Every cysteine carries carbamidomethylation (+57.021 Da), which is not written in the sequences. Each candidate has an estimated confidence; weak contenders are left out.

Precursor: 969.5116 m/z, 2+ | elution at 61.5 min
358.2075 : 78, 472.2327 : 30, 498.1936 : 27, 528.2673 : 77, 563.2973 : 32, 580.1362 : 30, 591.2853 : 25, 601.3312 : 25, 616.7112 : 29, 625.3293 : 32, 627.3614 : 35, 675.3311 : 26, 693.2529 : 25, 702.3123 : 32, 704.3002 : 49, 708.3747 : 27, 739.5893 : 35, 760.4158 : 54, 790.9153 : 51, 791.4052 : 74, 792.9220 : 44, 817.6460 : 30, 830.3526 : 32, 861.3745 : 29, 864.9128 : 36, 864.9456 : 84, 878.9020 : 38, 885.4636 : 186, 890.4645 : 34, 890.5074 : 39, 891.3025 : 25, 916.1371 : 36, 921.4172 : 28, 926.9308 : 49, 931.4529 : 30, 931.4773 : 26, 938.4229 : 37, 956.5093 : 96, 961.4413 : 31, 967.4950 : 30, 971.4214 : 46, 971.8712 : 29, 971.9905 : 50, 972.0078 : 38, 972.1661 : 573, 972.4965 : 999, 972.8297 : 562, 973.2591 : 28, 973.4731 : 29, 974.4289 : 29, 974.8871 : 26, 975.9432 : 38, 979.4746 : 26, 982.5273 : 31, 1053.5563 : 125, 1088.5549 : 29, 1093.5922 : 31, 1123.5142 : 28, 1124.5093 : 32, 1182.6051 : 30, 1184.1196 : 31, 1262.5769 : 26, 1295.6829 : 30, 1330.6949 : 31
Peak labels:
* 358.2075 = b3
* 625.3293 = b6-H2O
* 790.9153 = y14^2+
* 885.4636 = b8
* 956.5093 = y8
* 982.5273 = b9
* 1053.5563 = y9
* 1182.6051 = y10
* 1295.6829 = y11
Assignment: PLFPTSLEPPSELQVQR
How sure: moderate, 75%

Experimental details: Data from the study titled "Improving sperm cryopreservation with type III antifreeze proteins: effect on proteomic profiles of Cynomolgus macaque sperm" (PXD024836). The sample: organism: Macaca fascicularis; material: sperm. Protease for the digest: trypsin. What were the spectra measured on? timsTOF Pro.